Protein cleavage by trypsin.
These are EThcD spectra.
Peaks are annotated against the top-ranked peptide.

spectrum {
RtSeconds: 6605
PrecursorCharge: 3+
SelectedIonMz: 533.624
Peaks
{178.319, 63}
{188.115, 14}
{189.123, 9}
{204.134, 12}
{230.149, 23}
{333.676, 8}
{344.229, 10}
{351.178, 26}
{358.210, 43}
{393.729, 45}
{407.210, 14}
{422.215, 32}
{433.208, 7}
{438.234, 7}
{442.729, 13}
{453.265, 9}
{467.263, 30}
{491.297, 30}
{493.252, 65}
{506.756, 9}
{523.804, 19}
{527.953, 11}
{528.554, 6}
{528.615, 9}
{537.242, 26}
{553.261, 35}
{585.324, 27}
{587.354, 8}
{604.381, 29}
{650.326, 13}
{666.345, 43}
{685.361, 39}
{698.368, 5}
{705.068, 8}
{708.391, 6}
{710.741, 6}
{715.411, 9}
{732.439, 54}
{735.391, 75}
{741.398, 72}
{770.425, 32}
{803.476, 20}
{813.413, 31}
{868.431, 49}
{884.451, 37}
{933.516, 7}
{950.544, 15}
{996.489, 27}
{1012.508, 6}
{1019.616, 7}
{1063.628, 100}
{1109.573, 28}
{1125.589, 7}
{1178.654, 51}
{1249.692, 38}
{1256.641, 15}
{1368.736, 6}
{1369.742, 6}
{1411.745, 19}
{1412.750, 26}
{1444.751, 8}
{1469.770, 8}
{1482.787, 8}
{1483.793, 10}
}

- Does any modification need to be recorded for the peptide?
  No, there is none to report.

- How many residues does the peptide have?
  14 residues in total.

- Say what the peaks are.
  204.134 → y2
438.234 → y4
553.261 → y5
666.345 → y6
333.676 → y6 2+
813.413 → y7
407.210 → y7 2+
884.451 → y8
442.729 → y8 2+
1012.508 → y9
506.756 → y9 2+
1125.589 → y10
685.361 → y12 2+
188.115 → z2
351.178 → z3
422.215 → z4
537.242 → z5
650.326 → z6
868.431 → z8
996.489 → z9
1109.573 → z10
1256.641 → z11
741.398 → z13 2+
230.149 → b2
587.354 → b5
715.411 → b6
358.210 → b6 2+
393.729 → b7 2+
933.516 → b8
467.263 → b8 2+
523.804 → b9 2+
698.368 → b12 2+
344.229 → c3
491.297 → c4
604.381 → c5
732.439 → c6
803.476 → c7
950.544 → c8
1063.628 → c9
1178.654 → c10
1249.692 → c11
1412.750 → c12
1469.770 → c13
735.391 → c13 2+
189.123 → z2+H
1482.787 → z13+H
1411.745 → c12-H
527.953 → parent-NH3 3+
1483.793 → z13+H M+1

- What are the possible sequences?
  TKPFLQAFIDAYGK
Confidence: 99%
Next best: -

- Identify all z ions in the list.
  z2, z3, z4, z5, z6, z8, z9, z10, z11 and z13.

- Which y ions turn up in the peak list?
  y2, y4, y5, y6, y7, y8, y9, y10 and y12.

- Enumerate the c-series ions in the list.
  c3, c4, c5, c6, c7, c8, c9, c10, c11, c12 and c13.